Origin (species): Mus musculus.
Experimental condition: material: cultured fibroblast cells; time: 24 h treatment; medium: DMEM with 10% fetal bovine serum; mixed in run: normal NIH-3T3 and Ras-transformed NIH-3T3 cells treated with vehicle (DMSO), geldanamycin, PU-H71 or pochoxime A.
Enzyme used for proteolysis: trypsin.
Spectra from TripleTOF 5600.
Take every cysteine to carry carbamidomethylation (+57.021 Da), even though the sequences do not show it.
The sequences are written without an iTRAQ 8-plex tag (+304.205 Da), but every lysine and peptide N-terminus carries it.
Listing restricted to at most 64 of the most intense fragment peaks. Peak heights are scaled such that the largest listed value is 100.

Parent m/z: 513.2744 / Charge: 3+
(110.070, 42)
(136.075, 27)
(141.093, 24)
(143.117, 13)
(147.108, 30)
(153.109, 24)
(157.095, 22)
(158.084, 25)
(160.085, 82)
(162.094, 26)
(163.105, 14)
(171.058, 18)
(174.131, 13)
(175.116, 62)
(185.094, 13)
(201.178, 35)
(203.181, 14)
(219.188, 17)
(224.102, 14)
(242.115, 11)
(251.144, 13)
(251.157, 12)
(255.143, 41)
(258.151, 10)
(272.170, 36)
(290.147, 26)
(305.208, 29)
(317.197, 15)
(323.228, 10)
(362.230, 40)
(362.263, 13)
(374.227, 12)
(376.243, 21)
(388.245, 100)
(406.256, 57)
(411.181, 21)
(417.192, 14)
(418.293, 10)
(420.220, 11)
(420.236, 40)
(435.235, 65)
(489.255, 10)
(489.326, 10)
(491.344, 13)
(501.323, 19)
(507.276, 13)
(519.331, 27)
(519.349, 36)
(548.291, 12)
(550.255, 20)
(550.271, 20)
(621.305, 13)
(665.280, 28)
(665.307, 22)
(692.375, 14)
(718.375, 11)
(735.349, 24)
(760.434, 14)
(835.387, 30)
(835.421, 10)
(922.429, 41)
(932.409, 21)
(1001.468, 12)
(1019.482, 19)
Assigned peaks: y(1) +R (175.116), y(2) +P (272.170), y(3) +Y (435.235), y(4) +D (550.255), y(5) +D (665.280), y(7) +GL (835.387), y(8) +S (922.429), y(9) +P (1019.482), b(1) +T (406.256), b(2) +L (519.349), b(5) +PSG (760.434), y(2)-NH3 (255.143), y(9)-H2O (1001.468), b(2)-H2O (501.323), a(2) (491.344), prec-H2O³⁺ (507.276), Imm-Y (136.075), tag ion (305.208)
Likeliest peptide: TLPSGLDDYPR
Confidence: 99%
Mass error: -5.0 ppm
Matched intensity: 36%
Protein: Mannosyl-oligosaccharide glucosidase (Mogs, Q80UM7)
Neutral mass: 1536.801 Da